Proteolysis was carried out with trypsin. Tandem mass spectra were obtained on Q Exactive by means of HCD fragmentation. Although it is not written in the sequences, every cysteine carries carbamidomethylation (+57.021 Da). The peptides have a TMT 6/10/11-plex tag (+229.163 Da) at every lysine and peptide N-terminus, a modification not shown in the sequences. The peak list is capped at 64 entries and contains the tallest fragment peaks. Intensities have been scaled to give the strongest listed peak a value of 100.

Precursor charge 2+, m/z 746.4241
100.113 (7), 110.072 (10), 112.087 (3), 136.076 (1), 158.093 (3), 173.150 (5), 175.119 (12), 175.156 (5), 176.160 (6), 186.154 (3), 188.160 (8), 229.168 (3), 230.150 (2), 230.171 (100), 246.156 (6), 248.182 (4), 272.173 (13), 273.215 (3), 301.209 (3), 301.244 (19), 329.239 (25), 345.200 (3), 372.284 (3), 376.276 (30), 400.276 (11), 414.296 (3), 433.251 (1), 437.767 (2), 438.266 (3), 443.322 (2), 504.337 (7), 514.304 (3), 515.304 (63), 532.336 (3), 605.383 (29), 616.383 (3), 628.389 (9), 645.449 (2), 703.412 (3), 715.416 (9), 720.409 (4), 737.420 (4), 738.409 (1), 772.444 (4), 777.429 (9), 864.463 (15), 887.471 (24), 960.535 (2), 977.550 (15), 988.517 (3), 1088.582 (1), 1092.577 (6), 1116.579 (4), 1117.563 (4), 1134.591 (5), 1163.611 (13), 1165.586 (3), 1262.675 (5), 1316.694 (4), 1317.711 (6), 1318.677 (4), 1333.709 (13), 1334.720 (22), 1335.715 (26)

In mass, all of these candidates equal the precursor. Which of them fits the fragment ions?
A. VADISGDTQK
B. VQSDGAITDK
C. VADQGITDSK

It is A, VADISGDTQK. Matches among the b and y ions: 18 for A, 4 for B and 8 for C.

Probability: 0.99
Ions assigned: 230.17 is intact tag, 301.24 is a1, 329.24 is b1, 372.28 is a2, 376.28 is y1, 400.28 is b2, 504.34 is y2, 515.30 is b3, 605.38 is y3, 628.39 is b4, 715.42 is b5, 720.41 is y4, 737.42 is prec-H2O++, 772.44 is b6, 777.43 is y5, 864.46 is y6, 887.47 is b7, 977.55 is y7, 988.52 is b8, 1088.58 is a9, 1092.58 is y8, 1116.58 is b9, 1163.61 is y9